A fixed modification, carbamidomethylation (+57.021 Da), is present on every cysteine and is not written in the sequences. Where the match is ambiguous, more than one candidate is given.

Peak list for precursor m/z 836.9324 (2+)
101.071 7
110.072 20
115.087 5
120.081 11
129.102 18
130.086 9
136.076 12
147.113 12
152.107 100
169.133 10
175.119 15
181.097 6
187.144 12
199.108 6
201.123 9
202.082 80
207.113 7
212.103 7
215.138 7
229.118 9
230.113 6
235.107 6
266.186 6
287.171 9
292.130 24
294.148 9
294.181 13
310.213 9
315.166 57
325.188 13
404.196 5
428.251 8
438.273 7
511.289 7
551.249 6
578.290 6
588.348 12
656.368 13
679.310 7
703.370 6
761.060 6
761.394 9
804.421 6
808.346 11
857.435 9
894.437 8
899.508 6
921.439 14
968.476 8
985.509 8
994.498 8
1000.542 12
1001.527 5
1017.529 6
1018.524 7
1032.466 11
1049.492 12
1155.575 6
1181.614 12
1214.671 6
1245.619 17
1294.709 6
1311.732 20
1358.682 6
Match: SNIIK(cr)QLEQEQM(ox)K [confident, 99%]
Theoretical neutral mass: 1671.8502 Da
Error: +0.0 ppm
Cleavages seen: 10 of 12
From protein: Large ribosomal subunit protein bL19 (rplS, P0A7K8)
Taxon: Escherichia coli
Measured neutral mass: 1671.850 Da
Order not shown by the fragments: S1-N2, E10-Q11
Explained peaks:
101.071	imm. Q
129.102	y1-H2O
130.086	y1-NH3
147.113	y1
202.082	b2
287.171	a3
294.148	y2
315.166	b3
404.196	y3-H2O
428.251	b4
438.273	internal IK(cr)Q
551.249	y4
679.310	y5
808.346	y6
857.435	y7-CH4SO
921.439	y7
1032.466	y8-NH3
1049.492	y8
1181.614	y9-CH4SO
1245.619	y9
1294.709	y10-CH4SO
1358.682	y10

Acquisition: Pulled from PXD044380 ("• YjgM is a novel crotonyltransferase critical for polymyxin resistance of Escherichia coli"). The sample under study is from Escherichia coli. Sample conditions: material: whole-cell protein; genotype: wild type; extract: crotonyl-lysine peptide enrichment. The protease used was trypsin. Instrument: Q Exactive (fragmentation by HCD).